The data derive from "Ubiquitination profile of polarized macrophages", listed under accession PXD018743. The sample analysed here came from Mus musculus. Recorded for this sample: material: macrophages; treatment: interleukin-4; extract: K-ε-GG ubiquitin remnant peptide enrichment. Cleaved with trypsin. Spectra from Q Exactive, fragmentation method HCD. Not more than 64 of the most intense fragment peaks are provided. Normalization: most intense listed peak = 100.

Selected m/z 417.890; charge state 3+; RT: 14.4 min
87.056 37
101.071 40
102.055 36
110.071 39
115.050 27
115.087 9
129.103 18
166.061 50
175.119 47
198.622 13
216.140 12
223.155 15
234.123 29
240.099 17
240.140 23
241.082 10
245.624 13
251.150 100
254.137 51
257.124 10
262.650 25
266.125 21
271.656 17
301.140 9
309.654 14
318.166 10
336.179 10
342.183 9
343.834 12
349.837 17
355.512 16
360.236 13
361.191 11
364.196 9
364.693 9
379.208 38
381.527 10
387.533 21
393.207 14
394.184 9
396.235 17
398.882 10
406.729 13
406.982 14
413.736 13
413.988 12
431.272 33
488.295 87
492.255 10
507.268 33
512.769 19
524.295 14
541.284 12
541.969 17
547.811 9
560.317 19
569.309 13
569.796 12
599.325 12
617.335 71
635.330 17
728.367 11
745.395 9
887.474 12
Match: IHQQQEAK[+114.0429]R
Confidence in the match: confident
Explained intensity: 51%
Bond coverage: 6 of 8
Source protein: Transmembrane protein 198 (Tmem198b, Q8CFU0)
Protein positions: 267-275
Species: Mus musculus
Observed mass: 1250.648 Da
Order taken from the database: I1-H2, A7-K8
Identified fragments: 101.071 is Q immonium, 102.055 is E immonium, 110.071 is H immonium, 175.119 is y1, 223.155 is a2, 245.624 is b4-NH3^2+, 251.150 is b2, 254.137 is b4^2+, 257.124 is QQ internal, 266.125 is HQ internal, 309.654 is b5-NH3^2+, 318.166 is b5^2+, 364.196 is y5-H2O^2+, 379.208 is b3, 394.184 is HQQ internal, 488.295 is y3, 492.255 is y7-H2O^2+, 507.268 is b4, 599.325 is y4-H2O, 617.335 is y4, 635.330 is b5, 728.367 is y5-NH3, 745.395 is y5